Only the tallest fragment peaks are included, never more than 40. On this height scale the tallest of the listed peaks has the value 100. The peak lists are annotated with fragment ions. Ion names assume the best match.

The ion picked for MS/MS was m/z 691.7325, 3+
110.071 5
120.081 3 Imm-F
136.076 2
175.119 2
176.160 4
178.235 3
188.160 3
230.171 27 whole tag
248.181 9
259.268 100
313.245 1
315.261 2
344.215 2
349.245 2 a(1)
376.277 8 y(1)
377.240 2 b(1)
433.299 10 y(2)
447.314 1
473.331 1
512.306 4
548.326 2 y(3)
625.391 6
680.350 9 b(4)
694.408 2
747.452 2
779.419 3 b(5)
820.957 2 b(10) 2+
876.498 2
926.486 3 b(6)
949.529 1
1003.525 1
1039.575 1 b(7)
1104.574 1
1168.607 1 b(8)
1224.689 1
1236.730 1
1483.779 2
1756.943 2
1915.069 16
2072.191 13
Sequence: (+229.16)-FTSDVFLEK(+229.16)DGK(+229.16), 99%
PTMs: a TMT 6/10/11-plex tag on the N-terminus, a TMT 6/10/11-plex tag on K9 and a TMT 6/10/11-plex tag on K12; Chemical formula: C87[13C]12H156N17[15N]3O27; Monoisotopic mass: 2072.1762 Da; Error: -0.3 ppm; Explained intensity: 28%; Protein's organism: Bacillus subtilis; Neutral mass: 2072.176 Da

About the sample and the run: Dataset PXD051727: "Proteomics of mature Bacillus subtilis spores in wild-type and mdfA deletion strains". The analysed material came from Bacillus subtilis PY79. Sample details: strain: PY79; material: mature spores; extract: high pH reversed-phase peptide fraction; fraction: 5. The peptides result from digestion with trypsin. Recorded on Orbitrap Fusion.